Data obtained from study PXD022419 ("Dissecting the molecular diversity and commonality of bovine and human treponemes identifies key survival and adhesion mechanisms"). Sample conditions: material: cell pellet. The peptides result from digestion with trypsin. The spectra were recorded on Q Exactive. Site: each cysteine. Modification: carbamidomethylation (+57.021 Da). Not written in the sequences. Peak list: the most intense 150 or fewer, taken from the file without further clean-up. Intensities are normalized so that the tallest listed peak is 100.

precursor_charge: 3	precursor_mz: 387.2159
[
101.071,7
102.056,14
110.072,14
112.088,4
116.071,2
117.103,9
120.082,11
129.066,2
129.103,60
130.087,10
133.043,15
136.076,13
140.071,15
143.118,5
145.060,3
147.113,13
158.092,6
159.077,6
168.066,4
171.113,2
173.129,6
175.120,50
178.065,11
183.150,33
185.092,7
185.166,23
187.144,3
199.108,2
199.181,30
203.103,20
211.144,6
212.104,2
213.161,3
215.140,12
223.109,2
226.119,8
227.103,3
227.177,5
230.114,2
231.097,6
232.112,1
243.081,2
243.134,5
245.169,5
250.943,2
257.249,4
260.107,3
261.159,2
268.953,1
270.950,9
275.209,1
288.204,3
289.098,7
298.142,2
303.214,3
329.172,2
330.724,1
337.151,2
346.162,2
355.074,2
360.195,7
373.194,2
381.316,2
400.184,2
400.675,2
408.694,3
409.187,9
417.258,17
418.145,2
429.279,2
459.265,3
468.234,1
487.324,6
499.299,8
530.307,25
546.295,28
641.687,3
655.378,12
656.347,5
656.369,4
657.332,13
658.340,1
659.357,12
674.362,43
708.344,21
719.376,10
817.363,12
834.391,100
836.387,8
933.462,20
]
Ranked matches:
1. ILVCQENKR: near certain
Mods: only the fixed ones
Formula: C48H86N16O15S
Mass error: +6.8 ppm
Share of listed intensity explained: 44%
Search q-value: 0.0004
From protein: Uncharacterized protein (HMPREF9195_00267, A0AA87NRT7)
Location: 21-29
Peaks accounted for: [(101.071, "imm. Q"), (102.056, "imm. E"), (112.088, "imm. R-NH3"), (133.043, "imm. C(cam)"), (158.092, "y1-NH3"), (175.120, "y1"), (199.181, "a2"), (227.177, "b2"), (303.214, "y2"), (329.172, "y5-NH3++"), (373.194, "internal-LVC"), (408.694, "y6-H2O++"), (409.187, "y6-NH3++"), (417.258, "y3"), (546.295, "y4"), (656.347, "y5-H2O"), (657.332, "y5-NH3"), (658.340, "y5-NH3 M+1"), (674.362, "y5"), (817.363, "y6-NH3"), (834.391, "y6"), (933.462, "y7")]